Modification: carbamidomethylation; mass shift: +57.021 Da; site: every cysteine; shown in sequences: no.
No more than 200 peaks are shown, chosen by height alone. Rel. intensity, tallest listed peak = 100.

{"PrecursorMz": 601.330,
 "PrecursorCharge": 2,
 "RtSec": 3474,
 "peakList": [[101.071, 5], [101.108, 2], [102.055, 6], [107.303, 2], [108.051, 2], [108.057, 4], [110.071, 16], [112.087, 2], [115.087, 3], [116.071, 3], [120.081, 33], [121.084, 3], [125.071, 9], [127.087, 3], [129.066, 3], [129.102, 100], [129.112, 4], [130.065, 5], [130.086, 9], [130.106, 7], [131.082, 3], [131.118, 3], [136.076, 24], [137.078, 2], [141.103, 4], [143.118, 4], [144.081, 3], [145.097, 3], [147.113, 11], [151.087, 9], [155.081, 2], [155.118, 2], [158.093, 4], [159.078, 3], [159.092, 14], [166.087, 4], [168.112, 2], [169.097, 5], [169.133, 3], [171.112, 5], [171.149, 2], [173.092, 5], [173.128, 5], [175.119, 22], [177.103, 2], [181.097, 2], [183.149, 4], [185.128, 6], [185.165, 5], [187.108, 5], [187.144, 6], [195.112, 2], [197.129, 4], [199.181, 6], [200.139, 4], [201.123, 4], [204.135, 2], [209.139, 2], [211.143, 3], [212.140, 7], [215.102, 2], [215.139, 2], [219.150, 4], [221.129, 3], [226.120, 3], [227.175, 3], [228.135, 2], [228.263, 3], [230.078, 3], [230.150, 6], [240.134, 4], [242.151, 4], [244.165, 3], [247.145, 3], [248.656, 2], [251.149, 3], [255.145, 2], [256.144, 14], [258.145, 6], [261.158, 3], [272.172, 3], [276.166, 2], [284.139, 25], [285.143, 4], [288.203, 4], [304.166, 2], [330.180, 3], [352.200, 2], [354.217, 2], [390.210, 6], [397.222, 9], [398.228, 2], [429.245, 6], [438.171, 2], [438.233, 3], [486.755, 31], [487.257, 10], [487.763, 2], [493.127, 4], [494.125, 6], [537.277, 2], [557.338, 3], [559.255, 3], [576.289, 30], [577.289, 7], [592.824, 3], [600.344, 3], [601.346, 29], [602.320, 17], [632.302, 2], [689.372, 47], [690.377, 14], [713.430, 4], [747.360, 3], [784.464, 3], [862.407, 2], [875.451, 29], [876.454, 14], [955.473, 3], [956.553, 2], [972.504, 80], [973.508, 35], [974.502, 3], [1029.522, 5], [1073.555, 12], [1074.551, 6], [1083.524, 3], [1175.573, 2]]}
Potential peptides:
* KTPWLWNTR (high, 99%)
Formula: C57H84N16O13; Calculated monoisotopic mass: 1200.6404 Da; Share of listed intensity explained: 41%; Observed mass: 1200.645 Da; Stretches of unproven order: none
Explained peaks:
* 101.11 = a(1)
* 112.09 = R-17 immonium
* 129.11 = R immonium
* 158.09 = y(1)-17
* 159.09 = W immonium
* 175.12 = y(1)
* 212.14 = b(2)-18
* 230.15 = b(2)
* 276.17 = y(2)
* 390.21 = y(3)
* 397.22 = PWL internal
* 398.23 = PWL internal 13C
* 438.23 = y(6)^2
* 486.76 = y(7)^2
* 487.26 = y(7)^2 13C
* 487.76 = y(7)^2 13C2
* 537.28 = y(8)^2
* 576.29 = y(4)
* 577.29 = y(4) 13C
* 689.37 = y(5)
* 690.38 = y(5) 13C
* 875.45 = y(6)
* 876.45 = y(6) 13C
* 955.47 = y(7)-17
* 972.50 = y(7)
* 973.51 = y(7) 13C
* 1073.56 = y(8)
* 1074.55 = y(8) 13C

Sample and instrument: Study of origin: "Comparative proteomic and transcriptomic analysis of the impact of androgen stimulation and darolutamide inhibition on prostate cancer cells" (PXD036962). Sample species: Homo sapiens. Proteolytic enzyme: trypsin. Acquired on Q Exactive Plus with HCD.